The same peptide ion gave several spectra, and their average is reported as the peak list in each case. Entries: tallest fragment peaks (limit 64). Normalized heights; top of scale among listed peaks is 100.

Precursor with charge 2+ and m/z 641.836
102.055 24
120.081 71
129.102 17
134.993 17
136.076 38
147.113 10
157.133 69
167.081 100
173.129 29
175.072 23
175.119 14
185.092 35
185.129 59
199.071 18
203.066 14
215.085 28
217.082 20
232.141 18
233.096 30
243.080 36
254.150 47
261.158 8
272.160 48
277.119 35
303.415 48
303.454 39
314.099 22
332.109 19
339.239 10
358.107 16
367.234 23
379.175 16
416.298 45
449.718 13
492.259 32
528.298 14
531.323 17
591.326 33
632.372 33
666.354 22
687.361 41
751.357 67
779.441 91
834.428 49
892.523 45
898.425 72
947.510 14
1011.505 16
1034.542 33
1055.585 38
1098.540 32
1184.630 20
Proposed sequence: ALSLFC[+57.0215]VIM[+15.9949]GR [very strong]
Chemical formula: C56H95N15O15S2 | Calculated mass: 1281.6574 Da | Matched intensity: 44% | From protein: Glucokinase (glk, P0A6V8) | Position in protein: 233-243 | Species: Escherichia coli
Annotated peaks: 120.081 is immonium F, 157.133 is a2, 175.119 is y1, 185.129 is b2, 232.141 is y2, 254.150 is b3-H2O, 272.160 is b3, 367.234 is b4-H2O, 379.175 is y3, 449.718 is y7^2, 492.259 is y4, 591.326 is y5, 687.361 is y6-CH4SO, 751.357 is y6, 834.428 is y7-CH4SO, 898.425 is y7, 947.510 is y8-CH4SO, 1011.505 is y8, 1034.542 is y9-CH4SO, 1098.540 is y9

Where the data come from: The sample originates from Escherichia coli. Which fragmentation method? HCD.